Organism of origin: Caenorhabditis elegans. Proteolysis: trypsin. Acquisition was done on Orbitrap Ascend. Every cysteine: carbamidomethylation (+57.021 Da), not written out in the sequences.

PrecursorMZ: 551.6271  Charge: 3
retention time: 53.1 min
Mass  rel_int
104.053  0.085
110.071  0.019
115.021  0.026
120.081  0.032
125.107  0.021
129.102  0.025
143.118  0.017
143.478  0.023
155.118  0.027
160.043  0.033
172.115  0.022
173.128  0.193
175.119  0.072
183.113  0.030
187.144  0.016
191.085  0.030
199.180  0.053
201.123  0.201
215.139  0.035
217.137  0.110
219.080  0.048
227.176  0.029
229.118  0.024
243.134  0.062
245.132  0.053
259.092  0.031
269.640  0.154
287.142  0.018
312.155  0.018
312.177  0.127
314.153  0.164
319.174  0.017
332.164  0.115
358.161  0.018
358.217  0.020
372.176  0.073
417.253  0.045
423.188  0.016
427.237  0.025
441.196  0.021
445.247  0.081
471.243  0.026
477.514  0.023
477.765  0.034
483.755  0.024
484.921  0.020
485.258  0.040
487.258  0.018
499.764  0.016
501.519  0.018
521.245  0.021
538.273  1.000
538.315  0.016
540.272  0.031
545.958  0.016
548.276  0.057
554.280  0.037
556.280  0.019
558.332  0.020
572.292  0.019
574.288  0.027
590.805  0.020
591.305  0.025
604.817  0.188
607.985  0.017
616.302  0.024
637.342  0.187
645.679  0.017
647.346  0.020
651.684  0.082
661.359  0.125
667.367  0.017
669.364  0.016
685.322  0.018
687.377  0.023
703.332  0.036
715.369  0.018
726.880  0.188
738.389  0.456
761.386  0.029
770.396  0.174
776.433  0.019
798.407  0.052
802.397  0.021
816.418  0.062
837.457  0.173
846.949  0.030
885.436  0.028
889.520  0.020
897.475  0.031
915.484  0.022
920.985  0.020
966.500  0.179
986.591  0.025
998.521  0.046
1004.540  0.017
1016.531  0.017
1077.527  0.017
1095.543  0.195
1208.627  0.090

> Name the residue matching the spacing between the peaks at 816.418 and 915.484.
With a residue mass of 99.068, valine (V) matches the gap of 99.066.

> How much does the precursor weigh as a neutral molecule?
In daltons, 1651.859, from (m/z − 1.00728) × 3.

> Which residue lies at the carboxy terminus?
R, that is, arginine.

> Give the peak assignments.
538.273: y_4; 738.389: y_6; 201.123: b_2; 1095.543: y_9; 173.128: a_2; 604.817: y_10^2+; 726.880: y_12^2+; 637.342: y_5; 966.500: y_8; 770.396: y_13^2+; 837.457: y_7; 314.153: b_3-H2O; 269.640: y_4^2+; 312.177: y_2; 661.359: y_11^2+; 332.164: b_3; 217.137: internal MI-CO; 1208.627: y_10; 104.053: Imm-M; 445.247: b_4; 372.176: internal IEE; 175.119: y_1; 816.418: b_7; 243.134: internal IE; 548.276: y_9^2+; 245.132: internal MI; 199.180: internal II-CO; 798.407: b_7-H2O; 219.080: internal SM; 998.521: b_9-H2O; 417.253: a_4; 485.258: internal IIEE; 215.139: internal IE-CO; 897.475: b_8-H2O; 259.092: internal EE; 183.113: b_2-H2O; 191.085: internal SM-CO; 227.176: internal II; 761.386: y_13-H2O^2+; 471.243: internal IEEV; 427.237: b_4-H2O; 483.755: y_8^2+; 229.118: internal EV; 687.377: b_6; 915.484: b_8; 521.245: y_4-NH3; 358.217: internal MII; 484.921: y_12^3+; 558.332: b_5; 110.071: Imm-H; 358.161: internal EEV; 487.258: internal MIIE; 319.174: y_5^2+; 1077.527: y_9-H2O; 1016.531: b_9; 669.364: b_6-H2O

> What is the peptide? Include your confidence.
LSMIIEEVTVPEHR [0.99]